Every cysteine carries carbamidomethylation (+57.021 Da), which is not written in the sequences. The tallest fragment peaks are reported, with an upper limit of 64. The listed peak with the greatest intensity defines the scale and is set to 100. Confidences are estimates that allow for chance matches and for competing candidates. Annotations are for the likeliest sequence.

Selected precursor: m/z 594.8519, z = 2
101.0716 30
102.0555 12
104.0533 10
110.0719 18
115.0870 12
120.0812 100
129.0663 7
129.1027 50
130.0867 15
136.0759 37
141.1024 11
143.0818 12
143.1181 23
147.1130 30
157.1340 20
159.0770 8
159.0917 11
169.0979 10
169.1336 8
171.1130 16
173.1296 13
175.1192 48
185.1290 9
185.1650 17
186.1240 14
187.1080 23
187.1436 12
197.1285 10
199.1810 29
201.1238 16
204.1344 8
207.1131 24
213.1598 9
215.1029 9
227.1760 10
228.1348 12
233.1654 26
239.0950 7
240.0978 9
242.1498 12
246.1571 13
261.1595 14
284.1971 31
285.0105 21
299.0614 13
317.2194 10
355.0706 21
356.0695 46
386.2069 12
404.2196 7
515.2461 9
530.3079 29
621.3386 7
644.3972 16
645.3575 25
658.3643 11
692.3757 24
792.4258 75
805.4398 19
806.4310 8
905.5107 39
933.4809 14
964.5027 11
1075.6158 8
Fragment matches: imm(F) = 120.0812, y6 = 792.4258, y1-H2O = 129.1027, y7 = 905.5107, b3 = 284.1971, imm(Q) = 101.0716, y1 = 147.1130, y5 = 645.3575, a2 = 143.1181, b2 = 171.1130, y1-NH3 = 130.0867, y3-H2O = 386.2069, imm(E) = 102.0555, y4-NH3 = 515.2461, y9 = 1075.6158
Proposed peptides:
1. LGILFLQEQK - almost certain
Mods: none
Monoisotopic mass: 1187.6914 Da
Taxon: Trypanosoma brucei
Precursor neutral mass: 1187.689 Da

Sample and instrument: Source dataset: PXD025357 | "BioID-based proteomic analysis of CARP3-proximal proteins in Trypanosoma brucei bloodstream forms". The biological source of the sample is Trypanosoma brucei. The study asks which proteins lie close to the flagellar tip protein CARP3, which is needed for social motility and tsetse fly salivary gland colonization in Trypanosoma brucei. The protease used was trypsin. MS used: Q Exactive. These are deconvoluted peaks, so an ion of higher charge, the precursor included, can appear at its 1+ m/z.